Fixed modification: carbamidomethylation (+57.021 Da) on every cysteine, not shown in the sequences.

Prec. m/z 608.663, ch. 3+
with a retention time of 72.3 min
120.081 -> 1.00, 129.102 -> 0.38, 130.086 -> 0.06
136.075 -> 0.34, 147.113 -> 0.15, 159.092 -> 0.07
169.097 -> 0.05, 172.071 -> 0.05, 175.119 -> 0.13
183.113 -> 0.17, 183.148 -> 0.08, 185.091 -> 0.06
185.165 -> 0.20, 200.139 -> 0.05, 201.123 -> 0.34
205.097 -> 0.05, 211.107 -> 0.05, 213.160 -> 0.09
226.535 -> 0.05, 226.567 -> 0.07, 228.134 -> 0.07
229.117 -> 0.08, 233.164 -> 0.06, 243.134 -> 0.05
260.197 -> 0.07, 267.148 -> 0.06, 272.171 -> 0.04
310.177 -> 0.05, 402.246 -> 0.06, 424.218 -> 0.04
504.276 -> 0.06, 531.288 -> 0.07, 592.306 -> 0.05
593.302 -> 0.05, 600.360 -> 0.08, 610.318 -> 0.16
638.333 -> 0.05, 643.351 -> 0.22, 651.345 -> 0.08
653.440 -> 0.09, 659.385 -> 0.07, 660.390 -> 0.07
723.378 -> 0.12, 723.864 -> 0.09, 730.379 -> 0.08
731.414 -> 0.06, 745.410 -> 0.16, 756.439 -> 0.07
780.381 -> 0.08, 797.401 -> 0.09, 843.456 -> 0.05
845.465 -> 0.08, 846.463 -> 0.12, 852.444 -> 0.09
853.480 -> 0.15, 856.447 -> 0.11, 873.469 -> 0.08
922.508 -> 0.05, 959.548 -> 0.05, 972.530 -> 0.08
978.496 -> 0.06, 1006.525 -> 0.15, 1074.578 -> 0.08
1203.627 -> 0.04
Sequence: QVVDPAIEVQGDN(deam)VVIK (prob. 90%)
Elemental formula: C80H134N20O28 | Calculated mass: 1822.9676 Da | Matched intensity: 27% | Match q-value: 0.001 | From protein: ABC-type dipeptide transport system, periplasmic component (Ferpe_0761, H9UBI5) | Species: Fervidobacterium pennivorans | Order taken from the database: Q1-V2, V3-P5, I7-E8, G11-V15
Matched peaks: 129.102 y1-18 | 130.086 y1-17 | 147.113 y1 | 200.139 a2 | 211.107 b2-17 | 228.134 b2 | 260.197 y2 | 310.177 b3-17 | 424.218 b4-18 | 592.306 b6-18 | 610.318 b6 | 643.351 y12(2+) | 745.410 y7 | 852.444 b8 | 856.447 y8-17 | 873.469 y8 | 972.530 y9

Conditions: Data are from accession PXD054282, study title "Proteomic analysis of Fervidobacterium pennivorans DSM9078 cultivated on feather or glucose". The sample analysed here came from Fervidobacterium pennivorans DSM 9078. The sample: strain: DSM 9078; genome: CP003260. Digestion protease: trypsin. Source instrument: Orbitrap Exploris 480.